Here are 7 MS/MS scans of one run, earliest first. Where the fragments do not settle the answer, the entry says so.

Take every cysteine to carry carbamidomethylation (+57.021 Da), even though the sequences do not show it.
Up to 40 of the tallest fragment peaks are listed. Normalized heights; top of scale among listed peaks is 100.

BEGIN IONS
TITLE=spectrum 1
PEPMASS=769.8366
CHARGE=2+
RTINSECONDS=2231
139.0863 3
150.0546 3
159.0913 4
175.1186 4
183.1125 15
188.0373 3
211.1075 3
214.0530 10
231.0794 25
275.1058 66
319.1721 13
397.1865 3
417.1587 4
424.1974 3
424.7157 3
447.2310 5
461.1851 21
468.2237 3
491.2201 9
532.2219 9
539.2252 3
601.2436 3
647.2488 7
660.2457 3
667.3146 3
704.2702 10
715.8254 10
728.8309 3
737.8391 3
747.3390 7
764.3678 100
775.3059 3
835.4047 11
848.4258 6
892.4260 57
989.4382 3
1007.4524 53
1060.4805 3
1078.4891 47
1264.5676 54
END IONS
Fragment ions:
* 159.0913 = imm(W)
* 175.1186 = y1
* 275.1058 = b2
* 319.1721 = y3
* 447.2310 = y4
* 461.1851 = b3
* 532.2219 = b4
* 647.2488 = b5
* 667.3146 = y6
* 704.2702 = b6
* 747.3390 = y7-17
* 764.3678 = y7
* 775.3059 = b7
* 835.4047 = y8
* 892.4260 = y9
* 989.4382 = y10-18
* 1007.4524 = y10
* 1060.4805 = y11-18
* 1078.4891 = y11
* 1264.5676 = y12
Assignment: (+42.01)-TMWADGAPGYQSGR
Chance of being right: 75%

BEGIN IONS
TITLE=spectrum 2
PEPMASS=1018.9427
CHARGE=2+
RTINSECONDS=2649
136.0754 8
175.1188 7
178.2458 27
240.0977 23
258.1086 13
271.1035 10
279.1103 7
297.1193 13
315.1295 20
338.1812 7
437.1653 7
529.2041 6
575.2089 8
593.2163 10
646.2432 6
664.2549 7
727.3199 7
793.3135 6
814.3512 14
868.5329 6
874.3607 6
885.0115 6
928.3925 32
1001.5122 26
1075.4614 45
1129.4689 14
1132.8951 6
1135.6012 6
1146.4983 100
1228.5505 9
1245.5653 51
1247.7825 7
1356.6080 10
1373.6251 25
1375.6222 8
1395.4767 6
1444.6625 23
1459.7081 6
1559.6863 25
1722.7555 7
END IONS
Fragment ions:
* 136.0754 = imm(Y)
* 175.1188 = y1
* 240.0977 = b2-18
* 258.1086 = b2
* 297.1193 = b3-18
* 315.1295 = b3
* 338.1812 = y2
* 437.1653 = TGYD internal
* 575.2089 = b5-18
* 593.2163 = b5
* 646.2432 = b6-18
* 664.2549 = b6
* 727.3199 = y6
* 814.3512 = y7
* 874.3607 = b8-17
* 928.3925 = y8
* 1075.4614 = y9
* 1129.4689 = y10-17
* 1146.4983 = y10
* 1228.5505 = y11-17
* 1245.5653 = y11
* 1356.6080 = y12-17
* 1373.6251 = y12
* 1444.6625 = y13
* 1559.6863 = y14
* 1722.7555 = y15
Assignment: (+42.01)-NTGYDAQVAFNSGNSMYR
Chance of being right: 80%

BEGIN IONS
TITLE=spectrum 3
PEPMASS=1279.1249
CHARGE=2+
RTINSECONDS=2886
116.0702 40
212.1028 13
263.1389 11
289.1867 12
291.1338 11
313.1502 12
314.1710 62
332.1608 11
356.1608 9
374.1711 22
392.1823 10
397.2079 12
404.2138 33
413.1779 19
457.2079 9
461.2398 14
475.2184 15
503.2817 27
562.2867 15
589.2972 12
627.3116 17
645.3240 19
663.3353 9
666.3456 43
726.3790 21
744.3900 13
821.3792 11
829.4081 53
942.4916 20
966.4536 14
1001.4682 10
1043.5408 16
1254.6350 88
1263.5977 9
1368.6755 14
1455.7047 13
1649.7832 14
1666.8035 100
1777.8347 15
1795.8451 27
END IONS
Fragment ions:
* 212.1028 = PN internal
* 263.1389 = YV internal
* 289.1867 = y3
* 291.1338 = E(+14.02)F internal
* 313.1502 = PNT internal
* 314.1710 = b3
* 374.1711 = E(+14.02)FT-18 internal
* 392.1823 = E(+14.02)FT internal
* 404.2138 = y4
* 413.1779 = PNSN internal
* 461.2398 = b4
* 503.2817 = y5
* 562.2867 = b5
* 589.2972 = PNTLY internal
* 645.3240 = b6-18
* 663.3353 = b6
* 666.3456 = y6
* 744.3900 = b7-18
* 829.4081 = y7
* 942.4916 = y8
* 1043.5408 = y9
* 1254.6350 = y11
* 1368.6755 = y12
* 1455.7047 = y13
* 1649.7832 = y15-17
* 1666.8035 = y15
* 1777.8347 = y16-18
* 1795.8451 = y16
Assignment: GIE(+14.02)FTTVEPNSNPNTLYYVDAAK
Chance of being right: 85%

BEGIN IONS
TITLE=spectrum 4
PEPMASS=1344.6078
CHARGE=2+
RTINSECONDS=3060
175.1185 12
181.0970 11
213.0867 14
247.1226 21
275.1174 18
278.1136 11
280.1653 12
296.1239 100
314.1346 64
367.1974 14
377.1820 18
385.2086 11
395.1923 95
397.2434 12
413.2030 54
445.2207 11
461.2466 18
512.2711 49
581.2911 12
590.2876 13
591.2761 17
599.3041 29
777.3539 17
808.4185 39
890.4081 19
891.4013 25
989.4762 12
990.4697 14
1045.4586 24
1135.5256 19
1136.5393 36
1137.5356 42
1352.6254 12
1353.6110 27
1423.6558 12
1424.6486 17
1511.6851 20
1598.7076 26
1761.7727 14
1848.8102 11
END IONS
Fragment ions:
* 175.1185 = y1
* 213.0867 = b2
* 296.1239 = b3-18
* 314.1346 = b3
* 385.2086 = a4
* 395.1923 = b4-18
* 397.2434 = PTVV internal
* 413.2030 = b4
* 461.2466 = y4
* 512.2711 = b5
* 581.2911 = b6-18
* 590.2876 = y5
* 599.3041 = b6
* 891.4013 = y7
* 990.4697 = y8
* 1045.4586 = y19^2
* 1137.5356 = y9
* 1353.6110 = y11
* 1424.6486 = y12
* 1511.6851 = y13
* 1598.7076 = y14
* 1761.7727 = y15
* 1848.8102 = y16
Assignment: DPTVVSPGSSYSSATDFVN(+0.98)WEATNR
Chance of being right: 20%
Also possible: DPTVVSPGSSYSSATDFVNWEATN(+0.98)R, 15%

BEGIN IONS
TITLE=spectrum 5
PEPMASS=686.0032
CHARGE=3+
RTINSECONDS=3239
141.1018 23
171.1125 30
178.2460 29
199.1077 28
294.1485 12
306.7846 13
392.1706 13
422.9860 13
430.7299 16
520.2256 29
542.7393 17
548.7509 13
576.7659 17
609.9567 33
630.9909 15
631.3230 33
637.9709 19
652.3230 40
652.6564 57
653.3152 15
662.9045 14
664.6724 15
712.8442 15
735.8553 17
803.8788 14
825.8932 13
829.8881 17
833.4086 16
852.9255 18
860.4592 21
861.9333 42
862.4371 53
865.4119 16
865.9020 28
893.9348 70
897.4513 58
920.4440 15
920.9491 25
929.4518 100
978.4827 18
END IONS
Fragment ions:
* 171.1125 = a2
* 199.1077 = b2
* 294.1485 = y2
* 430.7299 = y7^2
* 652.3230 = y17^3
* 652.6564 = y17^3 13C
* 664.6724 = precursor-64^3
* 860.4592 = y7
* 861.9333 = y15-64^2
* 862.4371 = y15-64^2 13C
* 893.9348 = y15^2
* 897.4513 = y16-64^2
* 920.4440 = y16-18^2
* 920.9491 = y16-18^2 13C
* 929.4518 = y16^2
Assignment: TPAGLFTEVELPINEIM(+15.99)K and a calcium ion in place of two protons (+37.947 Da), position not fixed by the fragments
Chance of being right: 40%

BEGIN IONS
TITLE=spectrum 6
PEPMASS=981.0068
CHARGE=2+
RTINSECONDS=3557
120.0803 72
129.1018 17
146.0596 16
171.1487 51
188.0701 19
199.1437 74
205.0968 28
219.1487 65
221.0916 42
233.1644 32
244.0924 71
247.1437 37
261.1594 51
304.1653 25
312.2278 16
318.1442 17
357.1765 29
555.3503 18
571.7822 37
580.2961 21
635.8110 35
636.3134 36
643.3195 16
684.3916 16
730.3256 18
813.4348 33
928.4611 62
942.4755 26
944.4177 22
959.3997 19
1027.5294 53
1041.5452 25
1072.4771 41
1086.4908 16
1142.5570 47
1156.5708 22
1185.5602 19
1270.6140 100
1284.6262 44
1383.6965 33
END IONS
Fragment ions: -
Assignment: unidentified

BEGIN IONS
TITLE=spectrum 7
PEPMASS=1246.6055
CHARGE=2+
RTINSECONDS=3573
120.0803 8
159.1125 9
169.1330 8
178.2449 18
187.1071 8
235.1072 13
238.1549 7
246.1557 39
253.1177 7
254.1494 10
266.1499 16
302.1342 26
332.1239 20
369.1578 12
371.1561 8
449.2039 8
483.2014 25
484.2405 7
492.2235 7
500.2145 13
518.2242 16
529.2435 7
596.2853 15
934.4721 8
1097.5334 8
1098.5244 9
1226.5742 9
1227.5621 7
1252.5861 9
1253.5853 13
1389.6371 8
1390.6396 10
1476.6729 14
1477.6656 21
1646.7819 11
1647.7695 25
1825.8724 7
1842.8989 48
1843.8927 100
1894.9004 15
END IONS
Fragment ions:
* 120.0803 = imm(F)
* 159.1125 = a2
* 187.1071 = b2
* 246.1557 = y2
* 254.1494 = PVG internal
* 302.1342 = b3
* 449.2039 = b4
* 518.2242 = b5-18
* 934.4721 = y8
* 1097.5334 = y9
* 1226.5742 = y10
* 1389.6371 = y11
* 1390.6396 = y11 13C
* 1476.6729 = y12
* 1477.6656 = y12 13C
* 1646.7819 = y14
* 1825.8724 = y16-17
* 1842.8989 = y16
* 1843.8927 = y16 13C
Assignment: SVDFSIPVGLSYEYANFQLDAR at M+1
Chance of being right: 60%
Also possible: SVDFSIPVGLSYEYAN(+0.98)FQLDAR, 10%; SVDFSIPVGLSYEYANFQ(+0.98)LDAR, 5%

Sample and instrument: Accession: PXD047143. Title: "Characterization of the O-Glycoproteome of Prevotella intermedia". The sample analysed here came from Prevotella intermedia ATCC 25611 = DSM 20706. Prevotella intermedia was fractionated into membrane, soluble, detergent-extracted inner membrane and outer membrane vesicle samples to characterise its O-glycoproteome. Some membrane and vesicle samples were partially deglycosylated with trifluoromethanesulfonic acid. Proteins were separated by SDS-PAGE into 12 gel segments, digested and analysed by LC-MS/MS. Recorded for this sample: strain: ATCC 25611. Digested with trypsin. Analysis was carried out on Orbitrap Fusion Lumos.